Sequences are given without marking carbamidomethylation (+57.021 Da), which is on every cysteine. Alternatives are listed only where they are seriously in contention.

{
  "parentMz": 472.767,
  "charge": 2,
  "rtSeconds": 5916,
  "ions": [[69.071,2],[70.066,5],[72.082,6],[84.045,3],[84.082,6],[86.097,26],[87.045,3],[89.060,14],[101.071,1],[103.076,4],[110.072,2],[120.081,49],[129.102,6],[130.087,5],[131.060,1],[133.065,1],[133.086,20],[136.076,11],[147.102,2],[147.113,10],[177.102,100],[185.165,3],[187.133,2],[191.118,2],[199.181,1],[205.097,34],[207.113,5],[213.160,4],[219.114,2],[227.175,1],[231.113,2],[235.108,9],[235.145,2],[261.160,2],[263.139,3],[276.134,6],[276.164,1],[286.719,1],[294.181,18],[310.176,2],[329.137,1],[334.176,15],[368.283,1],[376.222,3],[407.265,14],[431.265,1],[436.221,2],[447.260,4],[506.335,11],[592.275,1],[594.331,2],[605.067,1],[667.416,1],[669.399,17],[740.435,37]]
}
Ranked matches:
  GFAYVLFK [confident]
Elemental formula: C49H69N9O10
Calculated mass: 943.5167 Da
Matched intensity: 83%
Observed mass: 943.519 Da
Order not shown by the fragments: G1-F2
What each peak is:
- 147.113: y1
- 294.181: y2
- 407.265: y3
- 506.335: y4
- 669.399: y5
- 740.435: y6
- 205.097: b2
- 276.134: b3
- 129.102: y1-H2O
- 130.087: y1-NH3
- 177.102: a2
- 185.165: VL-CO internal
- 191.118: FA-CO internal
- 207.113: AY-CO internal
- 213.160: VL internal
- 219.114: FA internal
- 235.108: AY internal
- 235.145: YV-CO internal
- 261.160: LF internal
- 263.139: YV internal
- 334.176: AYV internal
- 376.222: YVL internal
- 447.260: AYVL internal
- 72.082: immonium V
- 84.082: immonium K-NH3
- 86.097: immonium L/I
- 120.081: immonium F
- 136.076: immonium Y

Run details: Organism(s): Saccharomyces cerevisiae. Sample conditions: treatment: anti-FLAG pull-down (bait Xrn1-FLAG); extract: SDS-PAGE in-gel tryptic digest. Digestion protease: trypsin. Spectra were recorded on Q Exactive using HCD fragmentation.